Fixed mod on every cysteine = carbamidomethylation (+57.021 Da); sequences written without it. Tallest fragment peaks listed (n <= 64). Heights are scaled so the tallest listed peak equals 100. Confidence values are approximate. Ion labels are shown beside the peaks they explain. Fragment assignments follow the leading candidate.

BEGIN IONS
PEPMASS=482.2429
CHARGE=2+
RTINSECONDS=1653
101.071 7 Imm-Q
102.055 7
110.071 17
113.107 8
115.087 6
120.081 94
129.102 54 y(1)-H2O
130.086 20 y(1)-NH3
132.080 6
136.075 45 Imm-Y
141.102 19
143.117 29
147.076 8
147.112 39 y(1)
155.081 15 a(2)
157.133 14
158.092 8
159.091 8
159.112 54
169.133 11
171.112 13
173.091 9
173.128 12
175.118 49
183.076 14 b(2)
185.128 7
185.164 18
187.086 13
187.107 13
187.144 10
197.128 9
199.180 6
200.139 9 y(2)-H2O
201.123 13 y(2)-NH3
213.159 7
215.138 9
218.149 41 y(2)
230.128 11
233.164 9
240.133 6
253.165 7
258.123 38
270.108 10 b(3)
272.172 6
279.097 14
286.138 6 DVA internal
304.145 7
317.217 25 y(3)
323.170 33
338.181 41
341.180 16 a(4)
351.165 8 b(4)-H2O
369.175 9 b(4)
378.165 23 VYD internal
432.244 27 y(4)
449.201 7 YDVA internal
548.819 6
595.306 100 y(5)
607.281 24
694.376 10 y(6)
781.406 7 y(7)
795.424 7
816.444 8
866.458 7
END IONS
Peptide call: (-17.03)-QASVYDVAK
Reliability: 99%
Chemical formula: C43H66N10O15 | Precursor mass error: +0.3 ppm | Share of listed intensity explained: 42% | Neutral mass: 962.471 Da | Stretches of unproven order: Q1-A2

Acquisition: Recorded for this sample: organism: Homo sapiens; material: ancient dental calculus; protein fraction: insoluble (GuHCl). Proteins were cut into peptides with trypsin.